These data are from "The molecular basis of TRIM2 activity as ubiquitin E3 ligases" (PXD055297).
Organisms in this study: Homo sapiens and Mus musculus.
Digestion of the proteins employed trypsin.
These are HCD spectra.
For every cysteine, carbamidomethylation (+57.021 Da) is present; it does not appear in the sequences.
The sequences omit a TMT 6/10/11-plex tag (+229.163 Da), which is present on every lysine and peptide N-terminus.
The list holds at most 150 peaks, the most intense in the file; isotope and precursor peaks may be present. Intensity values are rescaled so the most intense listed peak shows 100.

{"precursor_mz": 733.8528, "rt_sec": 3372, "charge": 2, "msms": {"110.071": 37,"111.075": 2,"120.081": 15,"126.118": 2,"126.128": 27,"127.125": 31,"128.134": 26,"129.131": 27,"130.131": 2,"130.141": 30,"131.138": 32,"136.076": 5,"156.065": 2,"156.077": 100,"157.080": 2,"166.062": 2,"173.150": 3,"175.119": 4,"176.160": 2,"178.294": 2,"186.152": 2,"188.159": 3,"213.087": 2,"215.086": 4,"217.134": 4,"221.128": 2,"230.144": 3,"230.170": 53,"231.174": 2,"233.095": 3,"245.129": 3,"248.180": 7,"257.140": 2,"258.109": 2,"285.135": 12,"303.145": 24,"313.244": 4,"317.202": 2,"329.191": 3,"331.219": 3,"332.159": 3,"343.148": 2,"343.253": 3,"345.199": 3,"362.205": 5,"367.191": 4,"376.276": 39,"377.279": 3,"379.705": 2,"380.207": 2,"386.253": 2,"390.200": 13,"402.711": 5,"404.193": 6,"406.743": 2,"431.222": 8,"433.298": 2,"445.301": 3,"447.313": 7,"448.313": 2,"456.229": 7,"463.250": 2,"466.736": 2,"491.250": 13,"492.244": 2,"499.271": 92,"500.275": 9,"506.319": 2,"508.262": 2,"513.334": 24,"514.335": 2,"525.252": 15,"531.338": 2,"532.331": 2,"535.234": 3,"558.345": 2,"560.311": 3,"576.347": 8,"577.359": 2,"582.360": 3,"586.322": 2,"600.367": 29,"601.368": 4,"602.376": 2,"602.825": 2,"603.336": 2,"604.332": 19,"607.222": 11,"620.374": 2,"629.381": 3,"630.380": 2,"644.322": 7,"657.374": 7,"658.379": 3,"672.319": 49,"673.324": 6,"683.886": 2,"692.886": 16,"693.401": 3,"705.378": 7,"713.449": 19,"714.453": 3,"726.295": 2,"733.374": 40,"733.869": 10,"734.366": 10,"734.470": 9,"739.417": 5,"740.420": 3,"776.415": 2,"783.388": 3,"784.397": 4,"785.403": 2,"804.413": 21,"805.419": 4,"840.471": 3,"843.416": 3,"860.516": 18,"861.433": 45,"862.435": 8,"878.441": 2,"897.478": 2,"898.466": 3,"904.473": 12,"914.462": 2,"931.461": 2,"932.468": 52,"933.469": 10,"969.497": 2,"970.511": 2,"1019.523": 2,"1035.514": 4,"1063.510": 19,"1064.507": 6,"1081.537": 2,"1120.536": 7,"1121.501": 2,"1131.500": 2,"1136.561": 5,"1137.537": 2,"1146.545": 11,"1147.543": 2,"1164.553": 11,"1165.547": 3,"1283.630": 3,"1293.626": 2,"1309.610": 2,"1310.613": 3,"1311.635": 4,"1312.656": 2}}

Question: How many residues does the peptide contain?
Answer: A total of 11 residues.

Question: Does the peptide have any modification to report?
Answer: No, nothing to report.

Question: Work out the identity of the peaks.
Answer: y1 +H 156.08 | y2 +F 303.15 | y3 +T 404.19 | y4 +M 535.23 | b1 +C 390.20 | b2 +T 491.25 | b3 +L 604.33 | b5 +EA 804.41 | b6 +G 861.43 | b7 +A 932.47 | b8 +M 1063.51 | b9 +T 1164.55 | b10 +F 1311.64 | y2-H2O 285.14 | b3-H2O 586.32 | b6-H2O 843.42 | b7-H2O 914.46 | b9-H2O 1146.55 | b10-H2O 1293.63 | a1 362.21 | a2 463.25 | a5 776.42 | a7 904.47 | a8 1035.51 | a9 1136.56 | a10 1283.63 | MT-H2O internal 215.09 | MT internal 233.10 | EAG internal 258.11 | H immonium 110.07 | F immonium 120.08 | whole tag 230.17 | reporter 126.12 | reporter 126.13 | reporter 127.13 | reporter 128.13 | reporter 129.13 | reporter 130.13 | reporter 130.14 | reporter 131.14 | H immonium M+1 111.08 | y1 M+1 157.08 | whole tag M+1 231.17 | b5 M+1 805.42 | b6 M+1 862.44 | b7 M+1 933.47 | b8 M+1 1064.51 | b9-H2O M+1 1147.54 | b9 M+1 1165.55

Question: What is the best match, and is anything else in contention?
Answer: CTLEAGAMTFH
Match confidence: almost certain, 99%

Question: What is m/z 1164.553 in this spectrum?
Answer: What appears at m/z 1164.553 is b9, namely the first 9 residues (CTLEAGAMT), charge 1+.

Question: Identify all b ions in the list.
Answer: b1, b2, b3, b5, b6, b7, b8, b9 and b10.

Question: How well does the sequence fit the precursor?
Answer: The theoretical m/z is 733.8521, which gives an error of +0.9 ppm.